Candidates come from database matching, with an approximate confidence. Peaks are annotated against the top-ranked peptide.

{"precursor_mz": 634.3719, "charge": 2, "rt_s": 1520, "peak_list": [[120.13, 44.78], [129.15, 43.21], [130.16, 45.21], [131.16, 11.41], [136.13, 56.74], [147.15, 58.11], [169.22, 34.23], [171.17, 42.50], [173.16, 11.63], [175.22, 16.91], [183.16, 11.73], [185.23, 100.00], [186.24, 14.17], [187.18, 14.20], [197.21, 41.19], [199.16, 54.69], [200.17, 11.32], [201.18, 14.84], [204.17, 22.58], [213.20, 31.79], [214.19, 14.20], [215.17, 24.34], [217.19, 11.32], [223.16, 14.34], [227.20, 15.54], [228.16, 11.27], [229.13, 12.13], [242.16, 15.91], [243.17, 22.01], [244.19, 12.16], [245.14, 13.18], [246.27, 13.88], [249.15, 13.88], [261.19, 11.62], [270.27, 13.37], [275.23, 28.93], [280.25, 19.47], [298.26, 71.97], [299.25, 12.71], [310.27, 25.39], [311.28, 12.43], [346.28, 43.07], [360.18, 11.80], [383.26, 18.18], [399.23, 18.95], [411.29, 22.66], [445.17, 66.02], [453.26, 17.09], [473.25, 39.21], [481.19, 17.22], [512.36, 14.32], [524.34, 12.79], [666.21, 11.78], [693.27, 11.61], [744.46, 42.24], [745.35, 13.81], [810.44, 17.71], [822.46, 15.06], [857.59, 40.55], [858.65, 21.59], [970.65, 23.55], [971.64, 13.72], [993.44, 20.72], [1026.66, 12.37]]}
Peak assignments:
mz,ion
298.26,b3
147.15,y1
199.16,b2
130.16,y1-NH3
129.15,y1-H2O
346.28,y4
171.17,a2
744.46,y8
857.59,y9
275.23,y3
970.65,y10
411.29,b4
204.17,y2
858.65,y9 M+1
280.25,b3-H2O
383.26,a4
187.18,y2-NH3
745.35,y8 M+1
971.64,y10 M+1
270.27,a3
524.34,b5
Assignment: TPVILGNNIAAGK
Chance of being right: 99%
Alternative assignments: none found
PTMs: none
Chemical formula: C56H98N16O17
Error: -0.3 ppm
Intensity explained: 42%
Backbone bonds with an ion: 8 of 12
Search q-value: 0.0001
Protein: Elongation factor 1-beta' (552649, A0A7M7R9H2)
Position in protein: 73-85
Residues whose order the peaks leave open: T1-P2, G6-I9

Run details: The sample was taken from Apis mellifera. Cleavage enzyme: trypsin. Spectra were acquired by HCD fragmentation; the instrument was Orbitrap Exploris 240. Fragment m/z values are accurate only to about 0.5.